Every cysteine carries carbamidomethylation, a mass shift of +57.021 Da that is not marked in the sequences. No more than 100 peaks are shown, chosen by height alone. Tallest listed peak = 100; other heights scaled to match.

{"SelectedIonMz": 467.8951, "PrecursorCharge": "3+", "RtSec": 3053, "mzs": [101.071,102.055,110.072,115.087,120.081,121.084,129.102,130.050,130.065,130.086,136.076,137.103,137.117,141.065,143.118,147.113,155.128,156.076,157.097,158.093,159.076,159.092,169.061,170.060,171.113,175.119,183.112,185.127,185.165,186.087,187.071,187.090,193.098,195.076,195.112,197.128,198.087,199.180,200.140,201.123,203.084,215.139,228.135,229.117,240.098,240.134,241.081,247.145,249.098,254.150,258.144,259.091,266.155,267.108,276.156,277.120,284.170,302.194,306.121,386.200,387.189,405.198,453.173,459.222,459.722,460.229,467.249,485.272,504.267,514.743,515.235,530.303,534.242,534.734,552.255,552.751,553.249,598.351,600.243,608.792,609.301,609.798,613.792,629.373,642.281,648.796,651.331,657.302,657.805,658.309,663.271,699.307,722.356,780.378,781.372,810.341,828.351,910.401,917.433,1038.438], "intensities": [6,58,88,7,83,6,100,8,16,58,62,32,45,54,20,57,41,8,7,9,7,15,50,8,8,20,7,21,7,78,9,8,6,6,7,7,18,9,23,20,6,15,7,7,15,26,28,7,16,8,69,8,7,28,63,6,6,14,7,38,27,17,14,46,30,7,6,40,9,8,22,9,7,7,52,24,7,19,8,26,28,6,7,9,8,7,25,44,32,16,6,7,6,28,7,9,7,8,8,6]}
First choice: ANLGEHEFVEEK
Certainty: very high
Modifications: none | Chemical formula: C61H92N16O22 | Theoretical neutral mass: 1400.6572 Da | Explained intensity: 63% | Organism: Homo sapiens
Peak labels: 129.102 y(1)-H2O, 110.072 immonium H, 120.081 immonium F, 186.087 b(2), 258.144 y(2)-H2O, 276.156 y(2), 102.055 immonium E, 130.086 y(1)-NH3, 147.113 y(1), 552.255 y(9)++, 169.061 b(2)-NH3, 459.222 y(7)++, 657.302 y(11)-NH3++, 657.805 y(11)-NH3++ iso1, 459.722 y(7)++ iso1, 780.378 y(6), 241.081 int EE-H2O, 267.108 int EH, 387.189 y(3)-H2O, 608.792 y(10)++, 651.331 y(5), 552.751 y(9)++ iso1, 200.140 int NL-CO, 515.235 y(8)-NH3++, 143.118 int LG-CO, 201.123 int VE-CO, 405.198 y(3), 658.309 y(11)-NH3++ iso2, 249.098 int EH-H2O, 453.173 int GEHE, 504.267 y(4), 158.093 a(2), 187.071 int GE, 259.091 int EE, 171.113 int LG, 187.090 b(2) iso1, 514.743 y(8)-H2O++, 917.433 y(7), 229.117 int VE, 159.076 int GE-CO, 247.145 int FV, 228.135 int NL, 553.249 y(9)++ iso2, 121.084 immonium F iso1, 277.120 int EF

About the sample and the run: Sample origin: Homo sapiens. Fragmented using HCD.